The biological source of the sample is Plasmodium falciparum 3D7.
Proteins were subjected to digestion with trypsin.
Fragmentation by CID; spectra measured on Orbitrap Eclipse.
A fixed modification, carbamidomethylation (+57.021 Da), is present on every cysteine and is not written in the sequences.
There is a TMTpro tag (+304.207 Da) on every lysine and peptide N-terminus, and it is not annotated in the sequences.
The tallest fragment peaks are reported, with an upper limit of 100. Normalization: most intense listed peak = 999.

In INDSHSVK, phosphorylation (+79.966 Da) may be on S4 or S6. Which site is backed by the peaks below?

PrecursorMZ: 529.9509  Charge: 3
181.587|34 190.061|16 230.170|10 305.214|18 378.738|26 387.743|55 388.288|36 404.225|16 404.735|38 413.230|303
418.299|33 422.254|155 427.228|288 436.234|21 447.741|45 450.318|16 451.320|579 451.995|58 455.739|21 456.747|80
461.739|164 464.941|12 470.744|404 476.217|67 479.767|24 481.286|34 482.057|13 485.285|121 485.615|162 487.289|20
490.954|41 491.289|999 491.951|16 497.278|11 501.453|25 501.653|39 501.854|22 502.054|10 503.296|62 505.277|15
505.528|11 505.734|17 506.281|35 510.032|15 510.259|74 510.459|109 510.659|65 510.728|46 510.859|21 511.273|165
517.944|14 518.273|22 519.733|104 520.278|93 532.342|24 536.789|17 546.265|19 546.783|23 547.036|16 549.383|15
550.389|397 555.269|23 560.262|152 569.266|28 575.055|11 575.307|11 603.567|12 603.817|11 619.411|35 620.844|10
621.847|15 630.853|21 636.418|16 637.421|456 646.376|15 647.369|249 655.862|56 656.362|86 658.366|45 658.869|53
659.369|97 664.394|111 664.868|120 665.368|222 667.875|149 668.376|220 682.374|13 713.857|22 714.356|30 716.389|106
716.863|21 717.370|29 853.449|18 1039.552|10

Judged by y4^2 at 387.743, b5^2 at 476.217 and y3 at 637.421, the fit is to S4 and not to S6. The site is S4, and the peptide is written INDS(+79.97)HSVK.

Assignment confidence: 0.99
Peak identities: 451.320 is y1 | 637.421 is y3 | 470.744 is b6-H3PO4^2 | 550.389 is y2 | 427.228 is b5-H3PO4^2 | 647.369 is b3 | 422.254 is y5-H3PO4^2 | 560.262 is b7-H2O^2 | 716.389 is b4-H3PO4 | 519.733 is b6^2 | 520.278 is b7-H3PO4^2 | 476.217 is b5^2 | 387.743 is y4^2 | 510.728 is b6-H2O^2 | 619.411 is y3-H2O | 418.299 is b1 | 569.266 is b7^2 | 378.738 is y4-H2O^2 | 532.342 is b2 | 479.767 is y6-H3PO4^2 | 853.449 is b5-H3PO4 | 305.214 is whole tag | 536.789 is y7-H3PO4^2 | 1039.552 is b7-H3PO4